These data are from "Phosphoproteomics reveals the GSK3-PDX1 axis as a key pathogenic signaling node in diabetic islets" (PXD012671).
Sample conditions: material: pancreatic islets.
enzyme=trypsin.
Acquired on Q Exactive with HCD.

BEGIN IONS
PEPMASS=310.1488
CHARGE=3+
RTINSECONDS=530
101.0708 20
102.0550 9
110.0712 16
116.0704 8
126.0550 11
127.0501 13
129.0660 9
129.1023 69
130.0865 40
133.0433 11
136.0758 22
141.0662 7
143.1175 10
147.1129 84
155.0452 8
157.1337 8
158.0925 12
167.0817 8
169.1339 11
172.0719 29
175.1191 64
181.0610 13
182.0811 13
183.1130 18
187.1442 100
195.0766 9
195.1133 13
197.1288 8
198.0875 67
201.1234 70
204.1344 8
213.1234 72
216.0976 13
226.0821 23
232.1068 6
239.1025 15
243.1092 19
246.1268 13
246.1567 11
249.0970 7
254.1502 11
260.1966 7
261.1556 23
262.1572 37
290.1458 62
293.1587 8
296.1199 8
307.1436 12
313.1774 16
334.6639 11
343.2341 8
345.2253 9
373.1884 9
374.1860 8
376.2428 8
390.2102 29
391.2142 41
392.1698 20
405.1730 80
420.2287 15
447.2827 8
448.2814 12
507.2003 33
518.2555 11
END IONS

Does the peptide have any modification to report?
Yes, this peptide carries carbamidomethylation on C5.

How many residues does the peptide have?
The peptide is 7 residues long.

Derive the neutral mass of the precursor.
The calculation (m/z − 1.00728) × 3 returns 927.425 Da.

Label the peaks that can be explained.
101.0708 a1, 102.0550 imm(E), 110.0712 imm(H), 129.1023 y1-H2O, 130.0865 y1-NH3, 133.0433 imm(C(cam)), 147.1129 y1, 226.0821 b2-NH3, 243.1092 b2, 260.1966 y2, 334.6639 y5-H2O^2+, 392.1698 y6-NH3^2+, 420.2287 y3

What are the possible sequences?
1) QNEHC[Carbamidomethyl]LK: 90%

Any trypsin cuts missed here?
Zero.

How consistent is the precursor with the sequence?
m/z calculated: 310.1484. Resulting error: +1.4 ppm.

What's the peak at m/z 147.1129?
The signal at m/z 147.1129 corresponds to y1, namely the last residue (K), charge 1+.

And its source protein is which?
Unconventional myosin-Vb (MYO5B, Q9ULV0, Homo sapiens), residues 1577 to 1583 (shared; other genes: 1).